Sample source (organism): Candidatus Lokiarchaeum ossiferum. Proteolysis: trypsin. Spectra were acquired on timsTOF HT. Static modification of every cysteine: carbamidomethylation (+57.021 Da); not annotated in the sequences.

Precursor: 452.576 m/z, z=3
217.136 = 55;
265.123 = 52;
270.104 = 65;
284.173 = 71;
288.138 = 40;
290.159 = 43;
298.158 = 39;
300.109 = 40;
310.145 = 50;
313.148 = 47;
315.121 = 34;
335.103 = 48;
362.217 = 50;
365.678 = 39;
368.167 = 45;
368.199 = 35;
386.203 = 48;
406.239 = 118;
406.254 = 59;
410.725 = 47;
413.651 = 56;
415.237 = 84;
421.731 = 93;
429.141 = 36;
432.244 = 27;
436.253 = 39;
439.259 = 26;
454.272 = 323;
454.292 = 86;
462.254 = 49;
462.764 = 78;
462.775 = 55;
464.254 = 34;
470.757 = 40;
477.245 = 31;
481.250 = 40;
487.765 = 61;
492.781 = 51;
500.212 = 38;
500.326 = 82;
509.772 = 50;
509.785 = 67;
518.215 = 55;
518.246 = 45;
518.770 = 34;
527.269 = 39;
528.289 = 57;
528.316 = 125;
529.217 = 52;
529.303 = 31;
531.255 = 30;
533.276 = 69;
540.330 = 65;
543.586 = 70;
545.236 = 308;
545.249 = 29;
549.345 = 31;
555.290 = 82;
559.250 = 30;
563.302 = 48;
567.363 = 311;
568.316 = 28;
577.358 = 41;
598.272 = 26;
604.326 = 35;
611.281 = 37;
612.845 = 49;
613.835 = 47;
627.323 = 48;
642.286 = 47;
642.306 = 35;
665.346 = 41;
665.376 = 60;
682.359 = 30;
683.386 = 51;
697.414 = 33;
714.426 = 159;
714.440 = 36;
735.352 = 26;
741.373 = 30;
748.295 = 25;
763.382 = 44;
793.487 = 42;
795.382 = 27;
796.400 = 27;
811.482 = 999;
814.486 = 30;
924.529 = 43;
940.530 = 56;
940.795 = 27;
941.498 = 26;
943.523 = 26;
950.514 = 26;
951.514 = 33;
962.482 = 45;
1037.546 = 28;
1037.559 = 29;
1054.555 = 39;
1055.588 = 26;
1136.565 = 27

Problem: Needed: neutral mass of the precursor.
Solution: Mass (neutral) 1354.706 Da, computed as (m/z − 1.00728) × 3.

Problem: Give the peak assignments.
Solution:
811.482: y7+
454.272: y4+
567.363: y5+
545.236: b5+
714.426: y6+
528.316: internal PFLGL
406.239: y7++
284.173: y2+
665.376: internal PFLGLH
940.530: y8+
462.254: y8-NH3++
612.845: y11++
563.302: y10++
642.286: b6+
470.757: y8++
1054.555: y9+
604.326: y11-NH3++
518.770: y9-H2O++
697.414: y6-NH3+
1037.546: y9-NH3+

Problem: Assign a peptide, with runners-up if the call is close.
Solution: MVANEPFLGLHK (confident)

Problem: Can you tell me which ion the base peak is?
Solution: m/z 811.482 corresponds to y7+, i.e. the last 7 residues (PFLGLHK), charge 1+.

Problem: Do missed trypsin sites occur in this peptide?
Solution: No missed sites.

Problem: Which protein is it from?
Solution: Branched-chain-amino-acid transaminase (NEF87_001447, A0ABY6HQJ4), residues 140 to 151.